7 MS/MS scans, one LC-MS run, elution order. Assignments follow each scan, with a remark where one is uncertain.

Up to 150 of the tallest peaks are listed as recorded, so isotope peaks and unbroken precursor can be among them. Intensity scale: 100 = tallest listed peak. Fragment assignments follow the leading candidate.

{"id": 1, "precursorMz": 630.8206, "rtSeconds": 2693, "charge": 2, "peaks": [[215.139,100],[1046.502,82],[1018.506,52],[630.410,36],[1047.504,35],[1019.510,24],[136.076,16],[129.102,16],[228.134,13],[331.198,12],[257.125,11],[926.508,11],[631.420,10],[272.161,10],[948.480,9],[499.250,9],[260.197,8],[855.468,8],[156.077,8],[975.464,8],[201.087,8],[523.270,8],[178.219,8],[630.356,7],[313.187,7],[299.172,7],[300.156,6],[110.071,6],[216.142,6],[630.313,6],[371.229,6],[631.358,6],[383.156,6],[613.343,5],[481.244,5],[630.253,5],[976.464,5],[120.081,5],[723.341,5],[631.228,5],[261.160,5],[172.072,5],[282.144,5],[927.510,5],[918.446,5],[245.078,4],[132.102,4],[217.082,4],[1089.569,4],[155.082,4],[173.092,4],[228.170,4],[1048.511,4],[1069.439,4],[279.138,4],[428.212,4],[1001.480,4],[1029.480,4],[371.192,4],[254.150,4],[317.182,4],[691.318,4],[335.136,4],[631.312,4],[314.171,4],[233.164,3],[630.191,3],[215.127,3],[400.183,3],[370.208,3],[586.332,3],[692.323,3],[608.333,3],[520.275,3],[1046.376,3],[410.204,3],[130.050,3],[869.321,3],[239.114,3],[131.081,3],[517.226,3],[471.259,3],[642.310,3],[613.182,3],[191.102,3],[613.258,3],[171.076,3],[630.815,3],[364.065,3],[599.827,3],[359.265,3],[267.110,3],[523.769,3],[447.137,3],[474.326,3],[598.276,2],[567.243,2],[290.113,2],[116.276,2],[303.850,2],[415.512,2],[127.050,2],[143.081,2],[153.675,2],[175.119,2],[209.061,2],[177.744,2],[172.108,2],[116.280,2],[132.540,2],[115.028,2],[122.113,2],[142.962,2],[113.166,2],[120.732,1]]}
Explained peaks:
  215.139 y2
  471.259 y6
  855.468 y9
  926.508 y10
  1089.569 y11
  172.072 b2
  335.136 b3
  691.318 b6
  918.446 b9
  975.464 b10
  1046.502 b11
  1029.480 b11-NH3
  1018.506 a11
  228.134 internal VGA
  257.125 internal GAGA
  136.076 immonium Y
  216.142 y2 M+1
  692.323 b6 M+1
  927.510 y10 M+1
  976.464 b10 M+1
  1019.510 a11 M+1
  1047.504 b11 M+1
  1048.511 b11 M+2
Best hit: GNYAERVGAGAPV, 0.98

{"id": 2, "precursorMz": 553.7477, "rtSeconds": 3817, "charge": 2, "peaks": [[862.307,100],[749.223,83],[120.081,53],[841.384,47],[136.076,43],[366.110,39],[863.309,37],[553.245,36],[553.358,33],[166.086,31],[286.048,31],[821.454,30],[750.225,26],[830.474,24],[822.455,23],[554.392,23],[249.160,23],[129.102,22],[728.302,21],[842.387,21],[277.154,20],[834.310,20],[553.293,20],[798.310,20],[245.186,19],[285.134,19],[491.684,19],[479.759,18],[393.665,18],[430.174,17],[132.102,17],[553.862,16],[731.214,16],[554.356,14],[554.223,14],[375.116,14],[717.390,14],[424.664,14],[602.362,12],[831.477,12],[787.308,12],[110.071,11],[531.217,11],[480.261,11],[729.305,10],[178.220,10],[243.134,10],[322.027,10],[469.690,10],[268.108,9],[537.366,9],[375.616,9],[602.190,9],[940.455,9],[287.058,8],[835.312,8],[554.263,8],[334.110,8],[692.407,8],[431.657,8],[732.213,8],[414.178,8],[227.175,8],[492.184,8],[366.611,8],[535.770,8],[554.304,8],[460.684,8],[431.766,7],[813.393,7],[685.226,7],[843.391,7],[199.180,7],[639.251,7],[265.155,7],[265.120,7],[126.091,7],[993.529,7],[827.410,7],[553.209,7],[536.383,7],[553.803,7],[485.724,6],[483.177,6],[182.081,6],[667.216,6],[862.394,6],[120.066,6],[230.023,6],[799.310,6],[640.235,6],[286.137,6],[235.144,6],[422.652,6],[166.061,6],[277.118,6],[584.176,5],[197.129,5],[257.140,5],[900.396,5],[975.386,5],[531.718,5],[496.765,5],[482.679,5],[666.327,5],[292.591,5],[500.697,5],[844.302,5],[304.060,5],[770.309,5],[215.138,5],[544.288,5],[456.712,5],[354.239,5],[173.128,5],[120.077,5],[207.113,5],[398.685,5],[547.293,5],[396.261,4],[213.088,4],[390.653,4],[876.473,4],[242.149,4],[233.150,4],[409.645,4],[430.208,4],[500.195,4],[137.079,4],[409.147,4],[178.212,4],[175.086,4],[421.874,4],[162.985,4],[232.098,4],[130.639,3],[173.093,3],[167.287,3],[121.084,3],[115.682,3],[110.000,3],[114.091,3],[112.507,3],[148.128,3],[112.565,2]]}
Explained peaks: no assignments
Best hit: no reliable match

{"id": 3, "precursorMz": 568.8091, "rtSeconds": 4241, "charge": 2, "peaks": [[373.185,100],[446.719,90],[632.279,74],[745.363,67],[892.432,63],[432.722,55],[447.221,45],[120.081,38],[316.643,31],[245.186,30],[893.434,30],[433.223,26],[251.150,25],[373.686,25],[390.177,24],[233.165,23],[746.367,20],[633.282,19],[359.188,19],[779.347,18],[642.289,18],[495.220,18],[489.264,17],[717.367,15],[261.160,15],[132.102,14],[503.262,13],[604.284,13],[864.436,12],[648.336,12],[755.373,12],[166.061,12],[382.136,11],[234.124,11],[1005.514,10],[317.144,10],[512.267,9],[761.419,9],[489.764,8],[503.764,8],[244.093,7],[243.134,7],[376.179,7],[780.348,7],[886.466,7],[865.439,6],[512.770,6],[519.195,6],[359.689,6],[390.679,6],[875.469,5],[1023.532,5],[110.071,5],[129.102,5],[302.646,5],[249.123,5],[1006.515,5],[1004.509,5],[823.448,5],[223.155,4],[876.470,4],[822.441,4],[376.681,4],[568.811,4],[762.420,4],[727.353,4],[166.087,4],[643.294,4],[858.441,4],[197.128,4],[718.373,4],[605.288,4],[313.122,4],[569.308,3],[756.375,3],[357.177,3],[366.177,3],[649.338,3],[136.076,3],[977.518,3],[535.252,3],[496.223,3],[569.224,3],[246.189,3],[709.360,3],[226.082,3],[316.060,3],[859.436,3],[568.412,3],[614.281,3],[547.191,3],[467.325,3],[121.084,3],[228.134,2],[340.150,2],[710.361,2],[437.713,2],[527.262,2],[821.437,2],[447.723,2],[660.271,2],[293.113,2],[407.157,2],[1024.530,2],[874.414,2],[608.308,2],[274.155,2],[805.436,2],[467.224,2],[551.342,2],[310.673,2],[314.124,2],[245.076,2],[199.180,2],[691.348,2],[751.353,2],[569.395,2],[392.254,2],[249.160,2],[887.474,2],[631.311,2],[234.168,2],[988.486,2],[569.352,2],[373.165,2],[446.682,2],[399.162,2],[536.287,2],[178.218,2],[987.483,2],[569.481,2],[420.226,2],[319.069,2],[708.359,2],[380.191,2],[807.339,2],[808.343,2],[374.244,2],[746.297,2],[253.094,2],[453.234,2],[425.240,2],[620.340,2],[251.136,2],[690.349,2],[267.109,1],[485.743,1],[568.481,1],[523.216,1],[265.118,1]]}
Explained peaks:
  132.102 y1
  245.186 y2
  392.254 y3
  886.466 y7
  1023.532 y8
  512.267 y8(2+)
  251.150 b2
  366.177 b3
  495.220 b4
  632.279 b5
  316.643 b5(2+)
  745.363 b6
  373.185 b6(2+)
  892.432 b7
  446.719 b7(2+)
  1005.514 b8
  503.262 b8(2+)
  374.244 y3-H2O
  727.353 b6-H2O
  874.414 b7-H2O
  437.713 b7-H2O(2+)
  223.155 a2
  467.224 a4
  604.284 a5
  717.367 a6
  864.436 a7
  977.518 a8
  568.811 precursor(2+)
  233.165 internal LF-CO
  245.076 internal DE
  253.094 internal HD
  261.160 internal LF
  267.109 internal EH
  380.191 internal EHL
  382.136 internal HDE
  519.195 internal HDEH
  527.262 internal EHLF
  110.071 immonium H
  120.081 immonium F
  121.084 immonium F M+1
  234.168 internal LF-CO M+1
  246.189 y2 M+1
  317.144 b5(2+) M+1
  373.686 b6(2+) M+1
  447.221 b7(2+) M+1
  447.723 b7(2+) M+2
  496.223 b4 M+1
  503.764 b8(2+) M+1
  512.770 y8(2+) M+1
  569.308 precursor(2+) M+1
  605.288 a5 M+1
  633.282 b5 M+1
  718.373 a6 M+1
  746.367 b6 M+1
  865.439 a7 M+1
  887.474 y7 M+1
  893.434 b7 M+1
  1006.515 b8 M+1
  1024.530 y8 M+1
Best hit: IHDEHLFII, 0.99
Apparently also in the isolation window: KYQDILNEI (2+, m/z 568.30): b3 420.226, b4 535.252, b5 648.336, b6 761.419, b8 1004.509

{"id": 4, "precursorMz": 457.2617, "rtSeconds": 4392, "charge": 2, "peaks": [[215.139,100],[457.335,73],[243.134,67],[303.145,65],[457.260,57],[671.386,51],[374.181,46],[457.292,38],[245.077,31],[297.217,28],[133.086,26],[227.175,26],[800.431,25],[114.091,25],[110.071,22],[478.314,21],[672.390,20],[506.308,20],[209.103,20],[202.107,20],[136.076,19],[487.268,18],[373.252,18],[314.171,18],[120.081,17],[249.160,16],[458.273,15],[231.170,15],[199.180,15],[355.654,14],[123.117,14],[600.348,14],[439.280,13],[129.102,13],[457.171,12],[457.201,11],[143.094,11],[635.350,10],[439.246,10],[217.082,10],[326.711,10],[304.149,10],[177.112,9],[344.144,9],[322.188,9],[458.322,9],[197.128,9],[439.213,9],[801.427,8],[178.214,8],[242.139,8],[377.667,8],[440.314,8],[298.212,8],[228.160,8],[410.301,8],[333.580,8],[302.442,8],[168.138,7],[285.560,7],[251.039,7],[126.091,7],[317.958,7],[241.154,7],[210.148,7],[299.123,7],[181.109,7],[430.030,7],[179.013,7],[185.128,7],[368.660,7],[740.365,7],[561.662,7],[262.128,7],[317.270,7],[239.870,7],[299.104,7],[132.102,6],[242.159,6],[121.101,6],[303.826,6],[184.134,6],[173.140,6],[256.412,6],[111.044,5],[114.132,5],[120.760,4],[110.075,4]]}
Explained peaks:
  303.145 y2
  374.181 y3
  487.268 y4
  600.348 y5
  671.386 y6
  800.431 y7
  243.134 b2
  314.171 b3
  215.139 a2
  457.260 precursor(2+)
  298.212 internal ALI
  322.188 internal IAH
  110.071 immonium H
  120.081 immonium F
  304.149 y2 M+1
  672.390 y6 M+1
  801.427 y7 M+1
Best hit: LEALIAHF, 0.90

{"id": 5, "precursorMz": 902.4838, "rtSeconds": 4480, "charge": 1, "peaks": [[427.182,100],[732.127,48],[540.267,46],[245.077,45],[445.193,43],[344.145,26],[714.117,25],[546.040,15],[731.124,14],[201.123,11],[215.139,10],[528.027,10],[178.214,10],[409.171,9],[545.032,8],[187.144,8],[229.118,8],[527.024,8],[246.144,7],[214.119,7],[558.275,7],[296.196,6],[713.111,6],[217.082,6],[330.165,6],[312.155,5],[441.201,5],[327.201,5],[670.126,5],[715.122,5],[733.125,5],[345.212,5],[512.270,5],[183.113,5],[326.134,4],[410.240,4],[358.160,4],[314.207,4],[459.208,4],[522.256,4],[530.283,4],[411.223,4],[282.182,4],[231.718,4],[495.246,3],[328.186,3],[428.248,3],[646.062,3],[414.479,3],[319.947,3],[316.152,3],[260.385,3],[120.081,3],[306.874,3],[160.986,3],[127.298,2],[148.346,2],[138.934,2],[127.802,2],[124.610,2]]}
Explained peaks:
  246.144 y2
  345.212 y3
  245.077 b2
  344.145 b3
  445.193 b4
  558.275 b5
  327.201 y3-H2O
  427.182 b4-H2O
  540.267 b5-H2O
  217.082 a2
  316.152 a3
  530.283 a5
  183.113 internal VT-H2O
  187.144 internal TI-CO
  201.123 internal VT
  214.119 internal VN
  215.139 internal TI
  229.118 internal EV
  296.196 internal VTI-H2O
  312.155 internal EVT-H2O
  314.207 internal VTI
  330.165 internal EVT
  428.248 internal TIVN
Best hit: DEVTIVNI, 0.90

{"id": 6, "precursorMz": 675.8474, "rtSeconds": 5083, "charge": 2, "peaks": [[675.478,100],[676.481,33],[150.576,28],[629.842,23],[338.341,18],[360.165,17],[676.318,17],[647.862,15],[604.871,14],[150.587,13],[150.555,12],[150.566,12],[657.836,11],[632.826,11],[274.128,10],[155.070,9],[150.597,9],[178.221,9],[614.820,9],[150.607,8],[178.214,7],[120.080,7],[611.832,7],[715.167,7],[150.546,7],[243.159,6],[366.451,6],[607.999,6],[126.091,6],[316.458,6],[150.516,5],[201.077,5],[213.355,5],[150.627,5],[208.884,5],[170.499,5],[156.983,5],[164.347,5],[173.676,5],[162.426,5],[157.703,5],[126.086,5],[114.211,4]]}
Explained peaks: no assignments
Best hit: not identified

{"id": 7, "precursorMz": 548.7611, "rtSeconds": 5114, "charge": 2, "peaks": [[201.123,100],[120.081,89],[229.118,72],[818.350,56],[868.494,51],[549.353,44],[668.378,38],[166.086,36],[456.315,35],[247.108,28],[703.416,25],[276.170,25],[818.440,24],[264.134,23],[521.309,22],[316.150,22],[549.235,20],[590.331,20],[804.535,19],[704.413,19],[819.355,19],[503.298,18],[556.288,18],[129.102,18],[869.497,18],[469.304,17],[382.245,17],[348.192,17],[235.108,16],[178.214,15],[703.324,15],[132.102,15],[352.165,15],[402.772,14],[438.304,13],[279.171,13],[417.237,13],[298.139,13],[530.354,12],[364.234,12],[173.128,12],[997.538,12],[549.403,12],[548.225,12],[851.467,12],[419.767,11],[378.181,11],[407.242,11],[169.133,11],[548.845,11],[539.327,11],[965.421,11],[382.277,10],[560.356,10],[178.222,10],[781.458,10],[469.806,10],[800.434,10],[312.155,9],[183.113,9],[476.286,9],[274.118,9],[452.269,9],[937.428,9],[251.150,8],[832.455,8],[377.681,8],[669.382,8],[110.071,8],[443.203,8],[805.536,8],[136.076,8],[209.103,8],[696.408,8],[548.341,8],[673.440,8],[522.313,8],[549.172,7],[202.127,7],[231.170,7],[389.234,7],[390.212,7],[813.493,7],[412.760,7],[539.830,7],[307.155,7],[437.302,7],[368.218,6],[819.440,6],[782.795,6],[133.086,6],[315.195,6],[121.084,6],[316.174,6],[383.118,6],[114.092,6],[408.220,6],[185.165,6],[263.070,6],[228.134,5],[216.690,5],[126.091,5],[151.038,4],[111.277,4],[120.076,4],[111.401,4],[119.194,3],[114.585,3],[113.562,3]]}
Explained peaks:
  132.102 y1
  279.171 y2
  209.103 b2
  443.203 b4
  556.288 b5
  703.324 b6
  352.165 b6(2+)
  818.350 b7
  965.421 b8
  114.092 y1-H2O
  937.428 a8
  110.071 immonium H
  120.081 immonium F
  121.084 immonium F M+1
  819.355 b7 M+1
Best hit: AHSFLM(ox)DFI, 0.90
Apparently also in the isolation window: VESLFKNLF (2+, m/z 548.81): y1 166.086, b2 229.118, b3 316.150, y4 521.309, y5 668.378, y6 781.458, b7 818.440, y7 868.494, y8 997.538

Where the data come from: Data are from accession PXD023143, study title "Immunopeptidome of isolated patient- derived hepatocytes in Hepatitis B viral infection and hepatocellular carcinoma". The sample derives from Homo sapiens. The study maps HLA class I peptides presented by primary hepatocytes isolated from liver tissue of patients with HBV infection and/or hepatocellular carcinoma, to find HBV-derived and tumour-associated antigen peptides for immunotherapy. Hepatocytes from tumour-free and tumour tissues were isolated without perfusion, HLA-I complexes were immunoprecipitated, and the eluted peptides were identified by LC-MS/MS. Experimental condition: extract: HLA-I bound peptides (immunoprecipitation). Data were acquired on peptides that had not been treated with a protease. MS instrument: Orbitrap Fusion Lumos | fragmentation: HCD.